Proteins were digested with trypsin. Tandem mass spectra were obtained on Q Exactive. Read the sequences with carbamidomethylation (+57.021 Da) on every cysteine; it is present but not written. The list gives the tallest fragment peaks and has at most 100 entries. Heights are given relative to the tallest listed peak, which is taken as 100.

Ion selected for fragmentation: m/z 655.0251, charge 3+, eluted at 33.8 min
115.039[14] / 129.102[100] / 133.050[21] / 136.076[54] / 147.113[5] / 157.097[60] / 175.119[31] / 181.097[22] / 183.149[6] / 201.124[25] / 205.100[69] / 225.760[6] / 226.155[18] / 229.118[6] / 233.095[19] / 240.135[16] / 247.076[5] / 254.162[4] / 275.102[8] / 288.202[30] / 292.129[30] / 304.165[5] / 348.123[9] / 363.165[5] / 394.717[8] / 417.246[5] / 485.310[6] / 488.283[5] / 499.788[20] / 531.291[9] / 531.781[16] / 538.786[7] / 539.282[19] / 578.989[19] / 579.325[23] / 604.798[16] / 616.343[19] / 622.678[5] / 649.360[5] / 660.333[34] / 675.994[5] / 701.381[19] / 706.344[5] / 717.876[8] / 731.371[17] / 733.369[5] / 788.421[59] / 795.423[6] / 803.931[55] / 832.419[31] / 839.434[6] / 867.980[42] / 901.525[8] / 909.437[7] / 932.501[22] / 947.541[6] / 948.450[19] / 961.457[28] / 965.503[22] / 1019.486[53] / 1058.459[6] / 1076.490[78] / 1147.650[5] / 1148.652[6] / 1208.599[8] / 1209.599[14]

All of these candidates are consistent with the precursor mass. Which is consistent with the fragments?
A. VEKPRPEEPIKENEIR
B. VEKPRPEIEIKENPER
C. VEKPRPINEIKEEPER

A, namely VEKPRPEEPIKENEIR.

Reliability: 0.99
Fragment assignments:
175.119 y1
201.124 a2
229.118 b2
288.202 y2
394.717 y6(2+)
417.246 y3
499.788 y8(2+)
531.291 y4
531.781 b9(2+)
578.989 y14(3+)
579.325 b10-18(2+)
649.360 parent-17(3+)
660.333 y5
788.421 y6
795.423 y13-17(2+)
803.931 y13(2+)
867.980 y14(2+)
901.525 y7
932.501 y15(2+)
965.503 b8
Probably co-isolated: YQACSPETLNK, 2+, precursor 655.81. Ions: y1 147.113, b2 292.129, b3 363.165, y6 701.381, y8 948.450, y9 1019.486